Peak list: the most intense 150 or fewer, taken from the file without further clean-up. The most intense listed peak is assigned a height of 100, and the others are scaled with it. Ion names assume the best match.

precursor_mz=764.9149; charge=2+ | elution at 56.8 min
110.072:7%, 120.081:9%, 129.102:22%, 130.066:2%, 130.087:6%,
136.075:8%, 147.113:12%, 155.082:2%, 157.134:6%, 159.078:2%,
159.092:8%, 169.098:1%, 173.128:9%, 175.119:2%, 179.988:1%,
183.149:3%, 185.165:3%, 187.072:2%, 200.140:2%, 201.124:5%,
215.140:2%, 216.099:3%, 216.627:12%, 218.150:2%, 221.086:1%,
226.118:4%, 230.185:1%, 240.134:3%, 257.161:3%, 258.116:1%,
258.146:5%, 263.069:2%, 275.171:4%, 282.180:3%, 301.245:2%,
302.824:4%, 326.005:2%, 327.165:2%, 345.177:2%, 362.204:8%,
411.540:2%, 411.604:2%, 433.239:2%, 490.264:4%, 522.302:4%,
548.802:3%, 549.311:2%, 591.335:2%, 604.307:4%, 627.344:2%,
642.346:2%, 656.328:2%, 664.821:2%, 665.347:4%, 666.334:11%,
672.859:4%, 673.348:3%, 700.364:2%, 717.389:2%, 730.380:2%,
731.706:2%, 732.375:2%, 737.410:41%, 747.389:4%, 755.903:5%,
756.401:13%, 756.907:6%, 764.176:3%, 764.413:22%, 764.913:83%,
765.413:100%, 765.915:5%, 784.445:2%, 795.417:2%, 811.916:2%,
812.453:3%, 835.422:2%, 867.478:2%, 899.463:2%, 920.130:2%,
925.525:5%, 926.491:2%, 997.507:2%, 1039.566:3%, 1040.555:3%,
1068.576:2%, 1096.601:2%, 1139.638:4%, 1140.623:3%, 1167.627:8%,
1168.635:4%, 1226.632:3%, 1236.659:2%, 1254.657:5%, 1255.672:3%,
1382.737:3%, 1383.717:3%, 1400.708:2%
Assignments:
765.413	precursor++ isotope
764.913	precursor++
129.102	y1-H2O
756.401	precursor-NH3++
147.113	y1
362.204	y3
1167.627	b11
159.092	immonium W
130.087	y1-NH3
756.907	precursor-NH3++ isotope
157.134	a2
925.525	b8
1254.657	b12
765.915	precursor++ 2nd isotope
755.903	precursor-H2O++
258.146	y2-NH3
522.302	y10++
1168.635	b11 isotope
1139.638	a11
604.307	y6
672.859	y12++
275.171	y2
490.264	y5
1382.737	b13
257.161	y2-H2O
548.802	b10++
1140.623	y11-H2O
1039.566	b9
216.099	int. GAS
812.453	b7
717.389	y7
1096.601	b10
1236.659	b12-H2O
784.445	a7
795.417	b7-NH3
700.364	y7-NH3
345.177	y3-NH3
433.239	y4
642.346	b5
Putative peptide: ALWDRGLLNGASQK (very high)
Modifications: none; Error: -0.3 ppm; Matched intensity: 61%; Cleavages seen: 10 of 13; From protein: Splicing factor 3B subunit 3 (Sf3b3, Q921M3); Protein's organism: Mus musculus; Neutral mass: 1527.815 Da; Stretches of unproven order: A1-L2, W3-D4, G6-L7

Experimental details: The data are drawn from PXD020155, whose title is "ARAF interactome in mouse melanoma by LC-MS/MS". Species sampled: Mus musculus. Experimental condition: strain: NRAS-mutated mouse melanoma cells; material: cultured melanoma cells; medium: HAM F-12 with 10% fetal bovine serum; extract: anti-ARAF immunoprecipitation, on-bead tryptic digest. The proteins underwent trypsin digestion. Which instrument and fragmentation? Q Exactive HF-X and HCD.